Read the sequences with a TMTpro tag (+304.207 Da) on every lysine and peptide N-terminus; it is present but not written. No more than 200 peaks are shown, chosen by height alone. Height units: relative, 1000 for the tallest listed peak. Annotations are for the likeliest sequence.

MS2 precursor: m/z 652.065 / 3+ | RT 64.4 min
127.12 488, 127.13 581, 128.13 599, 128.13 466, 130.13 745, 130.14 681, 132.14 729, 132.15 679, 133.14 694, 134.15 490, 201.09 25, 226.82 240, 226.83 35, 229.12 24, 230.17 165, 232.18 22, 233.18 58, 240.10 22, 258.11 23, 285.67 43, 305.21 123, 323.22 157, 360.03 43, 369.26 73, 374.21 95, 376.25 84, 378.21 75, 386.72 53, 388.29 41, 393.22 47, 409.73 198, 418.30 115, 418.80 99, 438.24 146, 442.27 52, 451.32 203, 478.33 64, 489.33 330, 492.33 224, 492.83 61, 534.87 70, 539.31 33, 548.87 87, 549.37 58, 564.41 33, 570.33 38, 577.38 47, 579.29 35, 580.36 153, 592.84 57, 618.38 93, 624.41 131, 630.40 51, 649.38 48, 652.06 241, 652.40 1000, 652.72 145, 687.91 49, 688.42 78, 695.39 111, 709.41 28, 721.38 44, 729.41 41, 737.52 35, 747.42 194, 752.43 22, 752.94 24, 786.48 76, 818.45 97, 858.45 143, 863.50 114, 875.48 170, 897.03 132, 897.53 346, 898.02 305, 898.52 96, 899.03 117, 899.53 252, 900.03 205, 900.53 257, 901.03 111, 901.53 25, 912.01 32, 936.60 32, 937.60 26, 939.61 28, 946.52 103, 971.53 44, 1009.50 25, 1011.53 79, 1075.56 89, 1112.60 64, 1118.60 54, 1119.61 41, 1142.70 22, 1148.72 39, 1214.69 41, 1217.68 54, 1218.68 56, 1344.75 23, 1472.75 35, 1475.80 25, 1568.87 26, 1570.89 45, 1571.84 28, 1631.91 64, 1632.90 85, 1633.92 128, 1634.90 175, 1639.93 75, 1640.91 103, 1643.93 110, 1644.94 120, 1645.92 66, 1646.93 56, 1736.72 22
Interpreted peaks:
  127.12 reporter ion
  127.13 reporter ion
  128.13 reporter ion
  128.13 reporter ion
  130.13 reporter ion
  130.14 reporter ion
  132.14 reporter ion
  132.15 reporter ion
  133.14 reporter ion
  134.15 reporter ion
  305.21 tag ion
  369.26 b1(2+)
  451.32 y1
  492.33 b3(2+)
  492.83 b3(2+) isotope
  548.87 b4(2+)
  549.37 b4(2+) isotope
  580.36 y2
  630.40 b5(2+)
  652.06 p(3+)
  687.91 b6(2+)
  688.42 b6(2+) isotope
  695.39 y3
  737.52 b1
  752.43 b7(2+)
  858.45 y4
  971.53 y5
  1118.60 y6
  1119.61 y6 isotope
  1217.68 y7
  1218.68 y7 isotope
Possible identities:
1) KVFIYDEK [0.99]
PTMs: only the fixed ones
Calculated monoisotopic mass: 1953.1757 Da
Cleavages seen: 7 of 7
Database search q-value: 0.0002
Taxon: Bdellovibrio bacteriovorus
Precursor neutral mass: 1953.173 Da
Residues the ladder does not order: none

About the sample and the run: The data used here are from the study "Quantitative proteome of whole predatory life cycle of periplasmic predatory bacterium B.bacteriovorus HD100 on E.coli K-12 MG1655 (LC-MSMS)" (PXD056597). Material from Bdellovibrio bacteriovorus HD100 was analysed. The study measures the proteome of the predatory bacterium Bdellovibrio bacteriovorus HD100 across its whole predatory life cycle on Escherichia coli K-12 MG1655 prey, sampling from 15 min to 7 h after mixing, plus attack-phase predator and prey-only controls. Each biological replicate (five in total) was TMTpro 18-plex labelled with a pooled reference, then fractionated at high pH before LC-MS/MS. The sample: strain: HD100 and K-12 MG1655; material: cell pellet; genotype: wild type; medium: Ca/HEPES buffer. Protease for the digest: trypsin. What were the spectra measured on? Orbitrap Fusion Lumos.